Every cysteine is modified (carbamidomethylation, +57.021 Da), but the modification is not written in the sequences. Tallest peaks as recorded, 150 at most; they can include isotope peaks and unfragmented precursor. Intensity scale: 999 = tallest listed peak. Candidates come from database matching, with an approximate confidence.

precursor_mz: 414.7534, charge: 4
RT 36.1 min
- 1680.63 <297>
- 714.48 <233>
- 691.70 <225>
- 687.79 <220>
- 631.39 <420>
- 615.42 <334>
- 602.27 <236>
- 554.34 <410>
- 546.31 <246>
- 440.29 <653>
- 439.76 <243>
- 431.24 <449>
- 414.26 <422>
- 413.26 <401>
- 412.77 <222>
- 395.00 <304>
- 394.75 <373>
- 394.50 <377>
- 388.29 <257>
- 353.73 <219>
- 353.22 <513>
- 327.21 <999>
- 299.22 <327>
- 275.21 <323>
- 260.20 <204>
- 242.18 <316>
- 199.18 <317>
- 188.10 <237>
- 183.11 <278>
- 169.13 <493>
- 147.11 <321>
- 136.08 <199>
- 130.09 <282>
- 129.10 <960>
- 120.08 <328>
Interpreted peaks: {"147.11": "y1", "275.21": "y2", "388.29": "y3", "615.42": "y5", "714.48": "y6", "327.21": "b3", "440.29": "b4", "554.34": "b5", "129.10": "y1-18", "130.09": "y1-17", "299.22": "a3"}
ID: RAVINM(+15.99)LQVNILKK - 99%
Mods: oxidation on M6 | Formula: C73H134N22O19S | Calculated mass: 1654.9916 Da | Share of listed intensity explained: 40% | Cleavages seen: 8 of 13 | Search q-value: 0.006 | From protein: Vitellogenin-6 (vit-6, P18948) | Location: 150-163 | Species: Caenorhabditis elegans | Observed mass: 1654.984 Da | Order taken from the database: R1-V3, M6-Q8, N10-I11

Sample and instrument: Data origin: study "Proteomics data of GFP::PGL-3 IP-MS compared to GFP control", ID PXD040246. The sample was prepared from Caenorhabditis elegans. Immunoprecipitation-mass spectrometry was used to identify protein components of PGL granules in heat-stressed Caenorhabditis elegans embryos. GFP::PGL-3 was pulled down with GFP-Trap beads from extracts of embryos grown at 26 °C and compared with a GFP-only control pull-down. The proteins had been digested by trypsin. The peptide ions were fragmented by HCD; the mass spectrometer was Orbitrap Exploris 480.